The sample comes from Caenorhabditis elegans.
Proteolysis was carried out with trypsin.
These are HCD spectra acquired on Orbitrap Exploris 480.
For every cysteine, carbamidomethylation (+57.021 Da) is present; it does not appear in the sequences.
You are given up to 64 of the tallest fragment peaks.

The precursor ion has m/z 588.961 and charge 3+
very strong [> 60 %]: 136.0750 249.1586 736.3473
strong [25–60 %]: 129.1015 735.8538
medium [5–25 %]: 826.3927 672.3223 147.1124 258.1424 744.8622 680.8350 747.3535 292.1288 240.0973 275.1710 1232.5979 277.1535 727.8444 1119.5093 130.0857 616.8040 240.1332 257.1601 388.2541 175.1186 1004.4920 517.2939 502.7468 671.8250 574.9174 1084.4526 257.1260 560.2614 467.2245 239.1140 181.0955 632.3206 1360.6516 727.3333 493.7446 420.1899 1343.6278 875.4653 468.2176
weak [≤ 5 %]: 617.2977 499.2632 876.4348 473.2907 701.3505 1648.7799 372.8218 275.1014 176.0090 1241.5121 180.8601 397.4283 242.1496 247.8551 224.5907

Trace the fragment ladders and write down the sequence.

The precursor has m/z 588.961 and charge 3+, which gives a neutral mass of 1763.861 Da.

y ladder from the C-terminus, baseline water + proton = 19.018:
y1 147.1124: +128.0946 = K
y2 275.1710: +128.0586 = Q
y3 388.2541: +113.0831 = L/I
y4 517.2939: +129.0398 = E
y5 632.3206: +115.0267 = D
y6 747.3535: +115.0329 = D
y8 1004.4920: +257.1385 = maybe E + K, or R + T; order not shown
y9 1119.5093: +115.0173 = D
y10 1232.5979: +113.0886 = L/I
y11 1360.6516: +128.0537 = Q
End of the y ladder to MH+: 404.22 = an unread stretch

What the steps support is [404.22 Da]QLD[257.1385 Da]DDELQK; they leave the rest open. Mass does not tell L from I, so L stands for either.

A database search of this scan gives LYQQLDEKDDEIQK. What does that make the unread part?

- LYQ: calculated 404.206, observed 404.22
- EK: calculated 257.138, observed 257.1385
The whole peptide comes to 1763.858 Da, against 1763.861 measured.

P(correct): 99%
Annotation: 147.1124 = y1 +K; 275.1710 = y2 +Q; 388.2541 = y3 +I; 517.2939 = y4 +E; 632.3206 = y5 +D; 747.3535 = y6 +D; 1004.4920 = y8 +EK; 502.7468 = y8++; 1119.5093 = y9 +D; 560.2614 = y9++; 1232.5979 = y10 +L; 616.8040 = y10++; 1360.6516 = y11 +Q; 680.8350 = y11++; 744.8622 = y12++ +Q; 826.3927 = y13++ +Y; 277.1535 = b2 +LY; 129.1015 = y1-H2O; 130.0857 = y1-NH3; 257.1601 = y2-H2O; 258.1424 = y2-NH3; 493.7446 = y8-H2O++; 1343.6278 = y11-NH3; 671.8250 = y11-H2O++; 672.3223 = y11-NH3++; 735.8538 = y12-H2O++; 736.3473 = y12-NH3++; 249.1586 = a2; 242.1496 = internal QL; 257.1260 = internal QQ; 292.1288 = internal YQ; 420.1899 = internal YQQ; 136.0750 = imm(Y)